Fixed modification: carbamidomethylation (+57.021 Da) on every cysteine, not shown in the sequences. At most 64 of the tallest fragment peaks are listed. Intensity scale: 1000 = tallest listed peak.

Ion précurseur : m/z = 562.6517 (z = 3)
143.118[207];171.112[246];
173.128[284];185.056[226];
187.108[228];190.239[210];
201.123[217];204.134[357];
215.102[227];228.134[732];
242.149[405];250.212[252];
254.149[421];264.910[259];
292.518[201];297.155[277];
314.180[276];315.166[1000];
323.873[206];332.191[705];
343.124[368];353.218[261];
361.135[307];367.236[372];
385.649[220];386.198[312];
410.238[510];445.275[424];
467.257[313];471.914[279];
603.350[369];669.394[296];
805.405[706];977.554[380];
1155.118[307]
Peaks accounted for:
204.134	y2
332.191	y3
445.275	y4
603.350	y6
805.405	y8
228.134	b3
386.198	b5
669.394	b8
187.108	y2-NH3
314.180	y3-H2O
315.166	y3-NH3
143.118	internal-GL-CO
171.112	internal-GL
173.128	internal-SL-CO
201.123	internal-SL
215.102	internal-VD
242.149	internal-LQ
361.135	internal-DSSA
Assignment: GGLASLIGLVDSSALQGK, high
PTMs: none | Molecular formula: C73H128N20O25 | Calculated monoisotopic mass: 1684.9359 Da | Cleavages seen: 8 of 17 | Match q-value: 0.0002 | Taxon: Madurella mycetomatis | Measured neutral mass: 1684.933 Da | Peptide ends: one end was not made by the enzyme

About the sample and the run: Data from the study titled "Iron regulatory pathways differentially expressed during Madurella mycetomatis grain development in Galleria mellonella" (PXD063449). The origin of the sample is Madurella mycetomatis. Mycelia grown 7 days in iron-deplete medium, ground in liquid nitrogen, SDS lysis, FASP tryptic digest; 250 ng peptides on Dionex RSLCnano with Q Exactive, 2 h 13 min gradient, Top15 DDA; Proteome Discoverer search. Experimental condition: strain: MM55; material: mycelia; treatment: iron limitation; time: 7 days; medium: iron-deplete yeast nitrogen base with glucose and glutamine, pH 6.5; extract: SDS lysate, FASP tryptic digest. The digest was prepared with trypsin. MS/MS on Q Exactive, fragmentation by HCD.